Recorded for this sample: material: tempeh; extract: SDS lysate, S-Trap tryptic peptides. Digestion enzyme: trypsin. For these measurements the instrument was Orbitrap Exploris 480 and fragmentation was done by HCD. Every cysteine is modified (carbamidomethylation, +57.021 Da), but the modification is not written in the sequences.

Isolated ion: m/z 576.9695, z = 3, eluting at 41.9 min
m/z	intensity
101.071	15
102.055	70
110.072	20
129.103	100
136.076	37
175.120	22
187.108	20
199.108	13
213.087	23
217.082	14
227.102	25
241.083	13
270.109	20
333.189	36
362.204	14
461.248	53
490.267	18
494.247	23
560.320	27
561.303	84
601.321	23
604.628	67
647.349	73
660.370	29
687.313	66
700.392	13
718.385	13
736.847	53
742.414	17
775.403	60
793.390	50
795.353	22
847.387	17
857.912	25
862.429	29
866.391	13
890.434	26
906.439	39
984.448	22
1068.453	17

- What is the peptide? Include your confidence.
  AKAVDVTGPDGASVQGTR, 0.99

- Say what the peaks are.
  * 101.071 = imm(Q)
* 175.120 = y1
* 270.109 = int(GPD)
* 333.189 = y3
* 461.248 = y4
* 494.247 = y10++
* 560.320 = y5
* 647.349 = y6
* 718.385 = y7
* 742.414 = b8
* 775.403 = y8
* 890.434 = y9
Likely also present: TKDYASEASDVAQNTK [z=3] - y3 362.204, y4 490.267, y5 561.303, y6 660.370, b7 795.353, y8 862.429, b8 866.391, b10 1068.453